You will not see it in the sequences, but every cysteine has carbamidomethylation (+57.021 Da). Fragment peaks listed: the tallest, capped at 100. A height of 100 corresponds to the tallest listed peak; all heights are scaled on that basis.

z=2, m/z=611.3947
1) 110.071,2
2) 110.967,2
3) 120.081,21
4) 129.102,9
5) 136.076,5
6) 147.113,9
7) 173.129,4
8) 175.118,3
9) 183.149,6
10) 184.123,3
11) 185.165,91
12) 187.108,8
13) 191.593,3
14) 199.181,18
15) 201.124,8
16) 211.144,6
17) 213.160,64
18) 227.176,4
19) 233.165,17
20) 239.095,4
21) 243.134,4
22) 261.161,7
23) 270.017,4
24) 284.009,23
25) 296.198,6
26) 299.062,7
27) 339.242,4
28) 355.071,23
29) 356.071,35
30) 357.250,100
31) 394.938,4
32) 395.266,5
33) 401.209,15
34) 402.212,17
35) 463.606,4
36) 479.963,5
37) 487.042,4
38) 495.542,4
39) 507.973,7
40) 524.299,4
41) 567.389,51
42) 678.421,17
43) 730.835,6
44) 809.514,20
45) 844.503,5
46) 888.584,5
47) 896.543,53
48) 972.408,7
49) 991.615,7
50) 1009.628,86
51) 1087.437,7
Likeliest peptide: LVLSLQ[+0.9840]PIPLK
Confidence in the match: 0.99
Monoisotopic mass: 1220.7744 Da
Intensity explained: 63%
Bonds covered: 6 of 10
Observed mass: 1220.775 Da
Ions assigned:
129.102 y1-H2O
147.113 y1
173.129 int LS-CO
183.149 int PI-CO
185.165 a2
201.124 int LS
211.144 int PI
213.160 b2
243.134 int LQ[+0.9840]
339.242 y3-H2O
357.250 y3
395.266 b4-H2O
567.389 y5
809.514 y7
896.543 y8
991.615 y9-H2O
1009.628 y9

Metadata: Organism of origin: Homo sapiens. The sample was digested using trypsin. The experiment used HCD for fragmentation.